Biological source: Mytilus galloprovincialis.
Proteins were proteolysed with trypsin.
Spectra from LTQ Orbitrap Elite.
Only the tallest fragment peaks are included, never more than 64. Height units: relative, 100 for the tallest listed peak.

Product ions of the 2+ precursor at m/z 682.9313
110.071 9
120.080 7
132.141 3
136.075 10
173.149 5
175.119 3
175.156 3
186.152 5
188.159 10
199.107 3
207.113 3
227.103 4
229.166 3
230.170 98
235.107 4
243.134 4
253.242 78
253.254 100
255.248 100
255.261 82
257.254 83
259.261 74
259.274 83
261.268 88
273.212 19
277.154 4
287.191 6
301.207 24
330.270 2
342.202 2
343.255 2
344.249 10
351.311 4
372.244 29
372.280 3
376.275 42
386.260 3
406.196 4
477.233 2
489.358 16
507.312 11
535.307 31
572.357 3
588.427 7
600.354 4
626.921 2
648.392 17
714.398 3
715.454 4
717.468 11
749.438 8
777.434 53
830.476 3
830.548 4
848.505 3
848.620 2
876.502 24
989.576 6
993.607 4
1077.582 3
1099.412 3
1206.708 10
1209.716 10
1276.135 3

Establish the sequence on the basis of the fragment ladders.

The precursor, m/z 682.9313 with charge state 2+, has neutral mass 1363.848 Da.

The y series is read from the C-terminus and starts from water plus a proton (19.018):
y1 376.275: +357.257 = K(+229.16)
y2 489.358: +113.083 = L/I
y3 588.427: +99.069 = V
y4 717.468: +129.041 = E
y5 830.548: +113.080 = L/I
Gap between the last y ion and the whole peptide (MH+): 534.31 = a gap, not read here

b ladder as read from the N-terminus, with a proton (1.007) as the base:
b1 301.207: +300.200 = A with the terminal +229.16
b2 372.244: +71.037 = A
b3 535.307: +163.063 = Y
b4 648.392: +113.085 = L/I
b5 777.434: +129.042 = E
b6 876.502: +99.068 = V
b7 989.576: +113.074 = L/I
Delta (MH+ - H2O - last b): 357.27 = K(+229.16)

The peptide that matches is (+229.16)-AAYLEVIK(+229.16), with a calculated mass of 1363.848 Da. These steps cannot tell L from I.

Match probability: 98%
Peak assignments: 136.075 is imm Y, 230.170 is whole tag, 273.212 is a1+, 301.207 is b1+, 342.202 is LEV internal, 344.249 is a2+, 372.244 is b2+, 376.275 is y1+, 406.196 is YLE internal, 477.233 is AYLE internal, 489.358 is y2+, 507.312 is a3+, 535.307 is b3+, 588.427 is y3+, 648.392 is b4+, 717.468 is y4+, 749.438 is a5+, 777.434 is b5+, 830.548 is y5+, 848.505 is a6+, 876.502 is b6+, 989.576 is b7+